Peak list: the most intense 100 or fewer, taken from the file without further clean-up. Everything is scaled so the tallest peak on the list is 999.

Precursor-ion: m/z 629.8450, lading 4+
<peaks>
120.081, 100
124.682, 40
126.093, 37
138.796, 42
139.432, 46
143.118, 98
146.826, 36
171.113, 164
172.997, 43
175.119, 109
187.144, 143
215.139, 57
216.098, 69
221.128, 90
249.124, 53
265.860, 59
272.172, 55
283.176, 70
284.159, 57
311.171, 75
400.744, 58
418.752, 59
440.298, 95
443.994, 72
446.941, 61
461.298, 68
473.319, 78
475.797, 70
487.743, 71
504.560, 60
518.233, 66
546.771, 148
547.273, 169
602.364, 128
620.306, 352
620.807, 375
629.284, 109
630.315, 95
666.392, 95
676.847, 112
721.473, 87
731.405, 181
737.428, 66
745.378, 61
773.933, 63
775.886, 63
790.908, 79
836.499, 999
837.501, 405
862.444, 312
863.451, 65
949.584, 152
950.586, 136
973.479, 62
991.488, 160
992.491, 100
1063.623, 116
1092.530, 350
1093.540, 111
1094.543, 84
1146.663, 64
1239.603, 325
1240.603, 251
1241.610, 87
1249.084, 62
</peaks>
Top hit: VALRPLADINTIFTEMEEGKIR 99%
Modifications: none
Formula: C111H186N30O34S
Monoisotopic mass: 2515.3468 Da
Intensity explained: 79%
Bonds covered: 15 of 21
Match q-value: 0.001
Stretches of unproven order: V1-A2, L3-R4, P5-A7, G19-I21
Marked peaks: 175.119 is y1, 473.319 is y4, 602.364 is y5, 731.405 is y6, 862.444 is y7, 991.488 is y8, 1092.530 is y9, 546.771 is y9^2, 1239.603 is y10, 620.306 is y10^2, 676.847 is y11^2, 171.113 is b2, 440.298 is b4, 721.473 is b7, 836.499 is b8, 418.752 is b8^2, 949.584 is b9, 1063.623 is b10, 973.479 is y8-H2O, 775.886 is y13-NH3^2, 1146.663 is b11-H2O, 143.118 is a2, 187.144 is int(TI-CO), 215.139 is int(TI), 216.098 is int(NT), 221.128 is int(FT-CO), 249.124 is int(FT), 120.081 is F immonium, 547.273 is y9^2 13C, 620.807 is y10^2 13C, 837.501 is b8 13C, 863.451 is y7 13C, 950.586 is b9 13C, 992.491 is y8 13C, 1093.540 is y9 13C, 1094.543 is y9 13C2, 1240.603 is y10 13C, 1241.610 is y10 13C2

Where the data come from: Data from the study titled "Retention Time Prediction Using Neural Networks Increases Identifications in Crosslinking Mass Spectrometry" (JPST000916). Derived from Escherichia coli. Experimental condition: material: Fanconi anaemia monoubiquitin ligase complex; extract: SCX fractionation; fraction: SCX 17. Digestion: trypsin. Instrument for these spectra: Q Exactive.